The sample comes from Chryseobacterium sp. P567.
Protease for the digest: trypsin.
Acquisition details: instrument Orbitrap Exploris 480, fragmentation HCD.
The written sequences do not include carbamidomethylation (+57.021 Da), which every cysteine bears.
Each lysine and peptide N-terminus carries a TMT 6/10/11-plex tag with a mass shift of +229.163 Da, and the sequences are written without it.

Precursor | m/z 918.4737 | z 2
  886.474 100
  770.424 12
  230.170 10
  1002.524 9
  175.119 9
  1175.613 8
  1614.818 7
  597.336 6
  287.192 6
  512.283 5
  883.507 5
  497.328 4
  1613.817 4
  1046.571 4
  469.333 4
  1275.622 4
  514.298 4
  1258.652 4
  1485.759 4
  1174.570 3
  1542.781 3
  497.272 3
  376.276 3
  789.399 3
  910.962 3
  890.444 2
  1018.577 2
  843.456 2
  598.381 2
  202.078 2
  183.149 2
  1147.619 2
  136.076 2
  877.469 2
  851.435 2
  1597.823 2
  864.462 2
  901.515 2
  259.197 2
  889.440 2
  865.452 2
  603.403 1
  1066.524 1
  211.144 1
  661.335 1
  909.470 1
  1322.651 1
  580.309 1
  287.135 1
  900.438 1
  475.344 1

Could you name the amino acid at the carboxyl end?
Arginine (R).

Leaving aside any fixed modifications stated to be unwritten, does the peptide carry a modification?
Yes. Present: oxidation on M10.

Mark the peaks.
886.474,p-CH4SO(2+)
770.424,b6
230.170,tag ion
1002.524,y8-CH4SO
175.119,y1
1175.613,b9
597.336,y5-CH4SO
287.192,b1
883.507,b7
497.328,b3
1046.571,b8
469.333,a3
1275.622,y11-CH4SO
514.298,y4
1258.652,b10-CH4SO
1485.759,y13-CH4SO
1174.570,y10-CH4SO
497.272,y4-NH3
1018.577,a8
598.381,b4
1147.619,a9
136.076,Imm-Y
1597.823,b13-CH4SO
259.197,a1
889.440,y7-CH4SO
1066.524,y8
661.335,y5
909.470,p-H2O(2+)
1322.651,b10
287.135,y2-NH3

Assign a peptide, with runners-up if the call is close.
  GPITGDLYEM(+15.99)PLER (very strong)